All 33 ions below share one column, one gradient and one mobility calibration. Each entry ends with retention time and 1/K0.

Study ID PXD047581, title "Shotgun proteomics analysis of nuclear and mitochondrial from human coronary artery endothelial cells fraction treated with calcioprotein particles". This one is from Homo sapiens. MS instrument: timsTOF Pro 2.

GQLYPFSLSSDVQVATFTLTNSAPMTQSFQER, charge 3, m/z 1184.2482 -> 1/K0 1.138, RT 52.3 min
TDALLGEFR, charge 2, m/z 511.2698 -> 1/K0 0.847, RT 30.3 min
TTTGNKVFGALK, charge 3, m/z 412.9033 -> 1/K0 0.735, RT 15.2 min
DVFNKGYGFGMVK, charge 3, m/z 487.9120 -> 1/K0 0.807, RT 30.9 min
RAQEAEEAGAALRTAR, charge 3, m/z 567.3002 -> 1/K0 0.871, RT 11.1 min
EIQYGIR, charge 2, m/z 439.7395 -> 1/K0 0.771, RT 15.4 min
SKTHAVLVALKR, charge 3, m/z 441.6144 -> 1/K0 0.768, RT 9.7 min
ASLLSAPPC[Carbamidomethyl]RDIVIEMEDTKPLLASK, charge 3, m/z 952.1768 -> 1/K0 1.139, RT 44.1 min
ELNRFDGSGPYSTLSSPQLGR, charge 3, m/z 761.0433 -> 1/K0 0.890, RT 30.3 min
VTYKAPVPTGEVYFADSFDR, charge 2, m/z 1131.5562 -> 1/K0 1.236, RT 38.6 min
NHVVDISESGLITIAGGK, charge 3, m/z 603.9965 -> 1/K0 0.907, RT 35.6 min
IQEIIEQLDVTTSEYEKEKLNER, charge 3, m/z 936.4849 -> 1/K0 1.073, RT 37.7 min
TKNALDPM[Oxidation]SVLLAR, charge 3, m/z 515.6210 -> 1/K0 0.766, RT 28.8 min
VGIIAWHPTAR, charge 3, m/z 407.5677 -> 1/K0 0.758, RT 24.7 min
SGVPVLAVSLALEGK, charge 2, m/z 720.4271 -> 1/K0 1.079, RT 46.5 min
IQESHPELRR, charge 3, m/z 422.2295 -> 1/K0 0.725, RT 8.1 min
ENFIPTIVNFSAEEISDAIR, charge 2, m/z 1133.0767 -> 1/K0 1.245, RT 52.8 min
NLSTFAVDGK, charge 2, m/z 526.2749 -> 1/K0 0.839, RT 20.7 min
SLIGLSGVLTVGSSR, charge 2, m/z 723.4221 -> 1/K0 1.093, RT 43.7 min
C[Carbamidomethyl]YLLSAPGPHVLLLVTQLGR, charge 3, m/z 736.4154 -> 1/K0 0.925, RT 50.7 min
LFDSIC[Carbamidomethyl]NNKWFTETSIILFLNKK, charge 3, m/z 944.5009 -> 1/K0 1.156, RT 51.0 min
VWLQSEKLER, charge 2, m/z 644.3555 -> 1/K0 0.981, RT 18.5 min
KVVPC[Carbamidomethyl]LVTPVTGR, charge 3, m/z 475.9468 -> 1/K0 0.793, RT 23.6 min
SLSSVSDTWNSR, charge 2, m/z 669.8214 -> 1/K0 0.942, RT 20.4 min
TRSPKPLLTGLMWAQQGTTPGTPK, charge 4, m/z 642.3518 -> 1/K0 0.925, RT 34.0 min
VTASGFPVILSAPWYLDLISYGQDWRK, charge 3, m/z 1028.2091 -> 1/K0 1.149, RT 53.7 min
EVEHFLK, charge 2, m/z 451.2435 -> 1/K0 0.814, RT 12.2 min
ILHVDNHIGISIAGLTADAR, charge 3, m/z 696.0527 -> 1/K0 0.989, RT 38.6 min
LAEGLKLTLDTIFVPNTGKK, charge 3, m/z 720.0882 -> 1/K0 0.989, RT 43.2 min
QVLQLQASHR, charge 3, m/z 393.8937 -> 1/K0 0.720, RT 12.0 min
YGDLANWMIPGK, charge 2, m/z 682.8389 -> 1/K0 0.947, RT 40.4 min
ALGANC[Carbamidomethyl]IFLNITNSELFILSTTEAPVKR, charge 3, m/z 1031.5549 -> 1/K0 1.214, RT 52.7 min
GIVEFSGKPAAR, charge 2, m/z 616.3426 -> 1/K0 0.921, RT 15.5 min